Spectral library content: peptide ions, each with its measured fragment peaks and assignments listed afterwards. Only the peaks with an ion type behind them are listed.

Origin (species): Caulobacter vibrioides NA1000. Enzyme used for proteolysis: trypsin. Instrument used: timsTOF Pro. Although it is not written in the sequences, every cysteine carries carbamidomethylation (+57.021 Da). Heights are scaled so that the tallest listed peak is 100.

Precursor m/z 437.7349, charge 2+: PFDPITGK
217.132	5	a2
305.180	28	y3
312.190	10	int. PIT
326.168	7	int. DPI
360.155	18	b3
418.264	8	y4
457.207	5	b4
497.308	11	y5-H2O
515.317	100	y5
630.344	39	y6
671.338	6	b6
777.414	26	y7
Reliability: 99%